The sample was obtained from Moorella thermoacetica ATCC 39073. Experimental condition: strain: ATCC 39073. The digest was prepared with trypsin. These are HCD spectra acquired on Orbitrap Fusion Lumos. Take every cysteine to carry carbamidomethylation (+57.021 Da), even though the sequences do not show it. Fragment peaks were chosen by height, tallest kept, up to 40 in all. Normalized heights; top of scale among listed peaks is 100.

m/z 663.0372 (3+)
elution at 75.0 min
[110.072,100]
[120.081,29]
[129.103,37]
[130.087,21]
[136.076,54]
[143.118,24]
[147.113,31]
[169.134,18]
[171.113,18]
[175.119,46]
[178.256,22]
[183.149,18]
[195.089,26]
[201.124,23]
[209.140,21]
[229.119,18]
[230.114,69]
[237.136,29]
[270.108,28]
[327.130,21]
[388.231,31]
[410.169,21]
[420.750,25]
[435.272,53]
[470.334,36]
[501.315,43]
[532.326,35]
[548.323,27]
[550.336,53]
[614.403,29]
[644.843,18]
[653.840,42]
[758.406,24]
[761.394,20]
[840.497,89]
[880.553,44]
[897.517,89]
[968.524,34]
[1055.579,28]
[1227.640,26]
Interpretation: HVVTLIPGDGTGPELIAAAR
Confidence: 99%
Also possible: none
Modified residues: none
Calculated monoisotopic mass: 1986.0898 Da
Share of listed intensity explained: 53%
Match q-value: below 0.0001
Measured neutral mass: 1986.090 Da
Residues whose order the peaks leave open: H1-V2, V3-L5, I6-P7, G8-D9, G10-T11, P13-E14
Identified fragments: 110.072 imm H, 175.119 y1+, 201.124 internal-VT, 209.140 a2+, 237.136 b2+, 270.108 internal-PGD, 327.130 internal-PGDG, 388.231 y4+, 420.750 y8++, 501.315 y5+, 532.326 b5-H2O+, 550.336 b5+, 614.403 y6+, 653.840 y14-H2O++, 840.497 y8+, 897.517 y9+, 1055.579 y11+, 1227.640 y13+